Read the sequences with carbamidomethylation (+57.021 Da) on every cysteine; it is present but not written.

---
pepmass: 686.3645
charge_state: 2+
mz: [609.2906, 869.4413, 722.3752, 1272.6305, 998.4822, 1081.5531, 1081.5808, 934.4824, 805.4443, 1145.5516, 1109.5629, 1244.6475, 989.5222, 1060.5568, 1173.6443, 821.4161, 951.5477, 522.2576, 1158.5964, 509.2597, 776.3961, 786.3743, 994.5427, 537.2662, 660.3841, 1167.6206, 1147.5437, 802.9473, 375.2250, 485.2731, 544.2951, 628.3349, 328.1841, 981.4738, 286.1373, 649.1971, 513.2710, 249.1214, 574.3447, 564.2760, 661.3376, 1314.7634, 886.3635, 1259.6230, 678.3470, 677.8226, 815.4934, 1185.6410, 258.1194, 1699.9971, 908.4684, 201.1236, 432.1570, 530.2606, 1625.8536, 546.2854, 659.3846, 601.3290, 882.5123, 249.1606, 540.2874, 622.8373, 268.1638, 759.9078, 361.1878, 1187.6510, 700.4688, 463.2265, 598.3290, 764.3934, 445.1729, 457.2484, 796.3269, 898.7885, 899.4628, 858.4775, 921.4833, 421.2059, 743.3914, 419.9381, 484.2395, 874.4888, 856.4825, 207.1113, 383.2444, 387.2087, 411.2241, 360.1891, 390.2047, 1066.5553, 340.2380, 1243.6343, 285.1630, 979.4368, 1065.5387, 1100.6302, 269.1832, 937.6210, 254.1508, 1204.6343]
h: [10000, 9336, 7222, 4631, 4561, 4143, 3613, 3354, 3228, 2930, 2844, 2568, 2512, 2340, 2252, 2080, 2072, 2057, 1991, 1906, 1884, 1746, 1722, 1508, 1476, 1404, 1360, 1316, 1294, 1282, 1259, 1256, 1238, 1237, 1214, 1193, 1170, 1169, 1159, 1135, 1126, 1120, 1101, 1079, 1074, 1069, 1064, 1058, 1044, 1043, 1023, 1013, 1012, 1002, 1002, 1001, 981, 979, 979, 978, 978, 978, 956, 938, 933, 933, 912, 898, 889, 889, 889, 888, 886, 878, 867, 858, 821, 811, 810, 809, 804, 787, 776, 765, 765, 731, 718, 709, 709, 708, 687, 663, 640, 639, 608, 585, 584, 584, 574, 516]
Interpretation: LIFEFLSM[Oxidation]DLK
Confidence in the match: firm
PTMs: oxidation on M8
Formula: C65H102N12O18S
Calculated mass: 1370.7156 Da
Share of listed intensity explained: 34%
Bonds covered: 7 of 10
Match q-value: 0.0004
Protein match: Cyclin-dependent kinase 1 (Cdk1, P11440)
Protein positions: 78-88
Species: Mus musculus
Cleavage: one end was not made by the enzyme
Peak annotations:
375.2250 → y3
522.2576 → y4
609.2906 → y5
722.3752 → y6
869.4413 → y7
998.4822 → y8
1145.5516 → y9
805.4443 → y7-CH4SO
934.4824 → y8-CH4SO
1081.5531 → y9-CH4SO
564.2760 → y9-H2O^2
485.2731 → b4-H2O
537.2662 → internal-IFEF

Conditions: In terms of species, the sample is from Mus musculus. Sample details: treatment: proximity-dependent biotinylation of Lima1 interactors; extract: anti-biotin antibody enrichment of biotinylated peptides. Peptides were produced with trypsin as the protease. Instrument for these spectra: timsTOF Pro. The peak lists were processed by MaxQuant, which moves fragments of known charge to their 1+ m/z.